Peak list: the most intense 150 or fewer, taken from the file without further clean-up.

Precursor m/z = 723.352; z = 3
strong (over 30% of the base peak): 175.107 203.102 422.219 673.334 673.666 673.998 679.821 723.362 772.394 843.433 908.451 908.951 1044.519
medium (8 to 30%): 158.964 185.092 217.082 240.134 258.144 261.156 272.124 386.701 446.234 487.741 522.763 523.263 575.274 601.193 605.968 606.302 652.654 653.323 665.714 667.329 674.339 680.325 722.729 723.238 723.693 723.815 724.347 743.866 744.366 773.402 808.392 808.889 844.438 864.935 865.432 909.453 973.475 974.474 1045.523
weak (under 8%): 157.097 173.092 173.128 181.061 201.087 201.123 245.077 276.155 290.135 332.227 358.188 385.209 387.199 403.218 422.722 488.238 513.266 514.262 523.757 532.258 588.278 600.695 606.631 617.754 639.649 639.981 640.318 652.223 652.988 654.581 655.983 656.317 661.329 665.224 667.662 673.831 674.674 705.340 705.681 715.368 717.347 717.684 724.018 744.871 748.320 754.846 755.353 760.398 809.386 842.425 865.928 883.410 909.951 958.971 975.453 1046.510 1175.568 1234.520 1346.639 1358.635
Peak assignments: 261.156: y(3) +GGK, 446.234: y(5) +NA, 575.274: y(6) +E, 865.432: y(7) +K(hex), 754.846: y(14)(2+), 883.410: y(16)(2+) +EK, 655.983: y(18)(3+) +SL, 203.102: b(2) +TT, 290.135: b(3) +S, 403.218: b(4) +L, 532.258: b(5) +E, 973.475: b(9), 1044.519: b(10) +A, 522.763: b(10)(2+), 1175.568: b(11) +M, 588.278: b(11)(2+), 975.453: y(9)-18, 974.474: y(18)-18(2+), 185.092: b(2)-18, 272.124: b(3)-18, 385.209: b(4)-18, 175.107: a(2), 717.347: parent-18(3+), 523.263: b(10)(2+) 13C, 656.317: y(18)(3+) 13C, 717.684: parent-18(3+) 13C, 755.353: y(14)(2+) 13C, 1045.523: b(10) 13C
Peptide call: TTSLEKPSEAMAGK(hex)ENAGGK
Confidence: 85%
Modified residues: a hexose on K14; Chemical formula: C88H150N24O37S; Calculated monoisotopic mass: 2167.0314 Da; Share of listed intensity explained: 22%; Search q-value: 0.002; Neutral mass: 2167.034 Da

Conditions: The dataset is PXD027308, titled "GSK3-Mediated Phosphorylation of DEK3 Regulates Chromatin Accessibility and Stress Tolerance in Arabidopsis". The sample was obtained from Arabidopsis thaliana. Sample details: material: seedling nuclei; time: 10 days old; genotype: DEK3 T313A-GFP (phospho-null); treatment: GFP immunoprecipitation; extract: anti-GFP pull-down of cross-linked nuclear extract. Peptides were produced with trypsin as the protease. Data were collected with HCD fragmentation on Q Exactive.